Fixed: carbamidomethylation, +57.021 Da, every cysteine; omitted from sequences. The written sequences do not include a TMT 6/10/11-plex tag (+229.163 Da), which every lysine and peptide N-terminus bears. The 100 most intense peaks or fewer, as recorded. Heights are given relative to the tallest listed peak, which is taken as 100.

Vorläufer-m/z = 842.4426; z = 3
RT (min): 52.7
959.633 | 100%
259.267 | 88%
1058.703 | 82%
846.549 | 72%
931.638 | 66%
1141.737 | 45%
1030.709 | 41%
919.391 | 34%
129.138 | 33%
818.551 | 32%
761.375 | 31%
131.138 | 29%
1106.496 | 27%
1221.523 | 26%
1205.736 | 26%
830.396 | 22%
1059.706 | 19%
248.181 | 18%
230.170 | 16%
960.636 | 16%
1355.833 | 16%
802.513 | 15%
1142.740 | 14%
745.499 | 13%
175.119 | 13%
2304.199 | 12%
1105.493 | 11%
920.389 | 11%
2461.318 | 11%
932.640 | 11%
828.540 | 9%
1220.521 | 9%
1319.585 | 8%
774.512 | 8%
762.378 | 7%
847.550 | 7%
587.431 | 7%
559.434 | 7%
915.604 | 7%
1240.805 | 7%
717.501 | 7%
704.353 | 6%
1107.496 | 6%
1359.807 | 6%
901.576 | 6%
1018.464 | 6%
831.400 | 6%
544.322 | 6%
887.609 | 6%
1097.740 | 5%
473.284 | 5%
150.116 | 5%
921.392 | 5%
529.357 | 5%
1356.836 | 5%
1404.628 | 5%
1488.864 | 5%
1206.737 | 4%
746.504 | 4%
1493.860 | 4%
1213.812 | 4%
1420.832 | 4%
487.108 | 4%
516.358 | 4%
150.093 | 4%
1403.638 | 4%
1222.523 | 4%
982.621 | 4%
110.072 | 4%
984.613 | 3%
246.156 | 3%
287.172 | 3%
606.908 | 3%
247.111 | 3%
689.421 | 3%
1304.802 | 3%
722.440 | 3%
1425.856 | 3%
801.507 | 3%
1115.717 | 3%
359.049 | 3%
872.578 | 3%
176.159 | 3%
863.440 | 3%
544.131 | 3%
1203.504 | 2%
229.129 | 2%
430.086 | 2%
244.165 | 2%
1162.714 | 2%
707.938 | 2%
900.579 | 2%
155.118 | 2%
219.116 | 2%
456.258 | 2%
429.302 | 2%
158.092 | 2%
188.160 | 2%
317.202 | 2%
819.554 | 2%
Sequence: KGTTLVM[Oxidation]VNSVCGCAGGIAR, good
Modifications: oxidation on M7
Monoisotopic mass: 2524.3330 Da
Cleavages seen: 13 of 19
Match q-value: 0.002
From protein: Bacilliredoxin BrxB (brxB, P54534)
Position in protein: 41-60
Observed mass: 2524.306 Da
Residues the ladder does not order: G2-T3, N9-C12, G16-I18
Annotated peaks:
b5	959.633
b6	1058.703
b4	846.549
a5	931.638
b7-CH4SO	1141.737
a6	1030.709
reporter	129.138
a4	818.551
y8	761.375
reporter	131.138
b7	1205.736
b6+i	1059.706
whole tag	230.170
b5+i	960.636
b7-CH4SO+i	1142.740
b3	745.499
y1	175.119
a5+i	932.640
b4-H2O	828.540
y8+i	762.378
b4+i	847.550
b1	587.431
a1	559.434
b8-CH4SO	1240.805
a3	717.501
y7	704.353
y6	544.322
y5	473.284
b10-NH3	1488.864
b7+i	1206.737
b3+i	746.504
y2	246.156
b8	1304.802
y2-NH3	229.129
y5-NH3	456.258
y1-NH3	158.092
a4+i	819.554

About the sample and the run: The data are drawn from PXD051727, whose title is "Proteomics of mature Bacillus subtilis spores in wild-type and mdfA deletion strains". Sample: Bacillus subtilis PY79. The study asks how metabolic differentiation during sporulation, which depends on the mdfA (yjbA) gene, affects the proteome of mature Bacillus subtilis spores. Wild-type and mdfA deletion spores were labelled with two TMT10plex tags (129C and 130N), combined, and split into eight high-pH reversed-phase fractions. Conditions of this sample: strain: PY79; material: mature spores; extract: high pH reversed-phase peptide fraction; fraction: 6. The proteins underwent trypsin digestion. The data come from Orbitrap Fusion.